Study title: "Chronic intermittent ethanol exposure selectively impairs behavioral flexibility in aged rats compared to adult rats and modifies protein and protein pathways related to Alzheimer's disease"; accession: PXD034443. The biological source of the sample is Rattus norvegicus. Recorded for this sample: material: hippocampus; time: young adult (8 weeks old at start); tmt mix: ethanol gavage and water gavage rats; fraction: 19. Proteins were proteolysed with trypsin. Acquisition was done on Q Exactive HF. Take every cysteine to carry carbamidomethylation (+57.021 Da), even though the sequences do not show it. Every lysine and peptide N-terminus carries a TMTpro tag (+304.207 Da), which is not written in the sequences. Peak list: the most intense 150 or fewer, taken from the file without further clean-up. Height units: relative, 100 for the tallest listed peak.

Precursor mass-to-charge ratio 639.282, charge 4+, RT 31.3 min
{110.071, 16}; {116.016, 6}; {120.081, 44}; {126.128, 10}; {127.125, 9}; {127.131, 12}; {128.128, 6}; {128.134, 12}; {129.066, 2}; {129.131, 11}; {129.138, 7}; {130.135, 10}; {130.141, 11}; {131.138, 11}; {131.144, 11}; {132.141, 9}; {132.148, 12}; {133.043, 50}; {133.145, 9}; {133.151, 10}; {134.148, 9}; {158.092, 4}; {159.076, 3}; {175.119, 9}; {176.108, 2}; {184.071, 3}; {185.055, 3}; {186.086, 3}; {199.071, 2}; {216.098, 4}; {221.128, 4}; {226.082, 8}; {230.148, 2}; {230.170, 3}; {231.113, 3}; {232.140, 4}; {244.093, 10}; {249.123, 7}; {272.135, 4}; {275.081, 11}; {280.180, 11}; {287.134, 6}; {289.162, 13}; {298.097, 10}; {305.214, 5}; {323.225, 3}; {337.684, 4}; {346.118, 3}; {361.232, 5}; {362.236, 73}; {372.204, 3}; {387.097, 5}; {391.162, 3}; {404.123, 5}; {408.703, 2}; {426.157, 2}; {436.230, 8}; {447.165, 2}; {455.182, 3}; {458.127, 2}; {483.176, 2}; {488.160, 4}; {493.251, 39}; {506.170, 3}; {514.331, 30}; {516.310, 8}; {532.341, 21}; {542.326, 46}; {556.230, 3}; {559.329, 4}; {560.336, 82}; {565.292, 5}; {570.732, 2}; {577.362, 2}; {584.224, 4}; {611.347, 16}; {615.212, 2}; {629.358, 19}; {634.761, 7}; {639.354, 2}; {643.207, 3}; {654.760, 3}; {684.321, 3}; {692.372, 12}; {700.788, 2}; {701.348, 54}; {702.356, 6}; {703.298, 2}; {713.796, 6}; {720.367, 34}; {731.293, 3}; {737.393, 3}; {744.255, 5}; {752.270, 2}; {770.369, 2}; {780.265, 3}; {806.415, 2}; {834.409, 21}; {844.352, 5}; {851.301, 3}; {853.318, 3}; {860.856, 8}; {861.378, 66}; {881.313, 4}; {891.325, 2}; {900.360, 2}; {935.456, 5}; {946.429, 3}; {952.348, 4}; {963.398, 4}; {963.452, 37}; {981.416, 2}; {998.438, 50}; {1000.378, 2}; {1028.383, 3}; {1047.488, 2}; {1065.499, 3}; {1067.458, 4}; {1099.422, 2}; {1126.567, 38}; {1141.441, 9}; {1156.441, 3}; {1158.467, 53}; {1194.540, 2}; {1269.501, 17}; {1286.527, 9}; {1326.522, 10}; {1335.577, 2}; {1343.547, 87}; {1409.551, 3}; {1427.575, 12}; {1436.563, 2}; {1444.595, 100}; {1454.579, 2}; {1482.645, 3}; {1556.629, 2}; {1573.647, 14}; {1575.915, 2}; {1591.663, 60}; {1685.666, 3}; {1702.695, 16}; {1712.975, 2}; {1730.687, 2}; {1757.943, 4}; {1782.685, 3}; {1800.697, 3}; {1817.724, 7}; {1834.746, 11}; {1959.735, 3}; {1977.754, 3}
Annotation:
110.071	H immonium
120.081	F immonium
126.128	reporter ion
127.125	reporter ion
127.131	reporter ion
128.128	reporter ion
128.134	reporter ion
129.066	internal AG
129.131	reporter ion
129.138	reporter ion
130.135	reporter ion
130.141	reporter ion
131.138	reporter ion
131.144	reporter ion
132.141	reporter ion
132.148	reporter ion
133.043	C(cam) immonium
133.145	reporter ion
133.151	reporter ion
134.148	reporter ion
158.092	y1-NH3
159.076	internal TG
175.119	y1
186.086	internal GQ
216.098	internal NE-CO
221.128	internal FT-CO
226.082	internal NE-H2O
231.113	internal FT-H2O
232.140	y2
244.093	internal NE
249.123	internal FT
272.135	y3-NH3
275.081	internal CN
287.134	internal TGQ
289.162	y3
298.097	internal CH
305.214	cleaved tag
346.118	internal GQC
362.236	b1
391.162	internal NEF
404.123	internal CNE
426.157	internal QCH
436.230	y4
447.165	internal TGQC
458.127	internal CHC
483.176	internal GQCH
493.251	y5
532.341	a3
542.326	b3-H2O
560.336	b3
684.321	y7-NH3
692.372	a4
701.348	y7
702.356	y7 13C
713.796	y13-H2O^2
720.367	b4
806.415	a5
834.409	b5
844.352	y8-NH3
860.856	y15^2
861.378	y8
935.456	a6
946.429	b6-NH3
963.452	b6
981.416	y9-NH3
998.438	y9
1141.441	y10-NH3
1158.467	y10
1194.540	b8-NH3
1269.501	y11-NH3
1286.527	y11
1326.522	y12-NH3
1343.547	y12
1427.575	y13-NH3
1444.595	y13
1573.647	y14-H2O
1591.663	y14
1702.695	y15-H2O
1817.724	y16-NH3
1834.746	y16
1977.754	y17-NH3
Proposed peptide: GPTCNEFTGQCHCHAGFGGR
Match probability: 0.99
Not ruled out: -
Mods: only the fixed ones; Elemental formula: C99[13C]7H157N33[15N]2O33S3; Share of listed intensity explained: 81%; Bond coverage: 17 of 19; Measured neutral mass: 2553.099 Da; Residues whose order the peaks leave open: P2-T3, H14-A15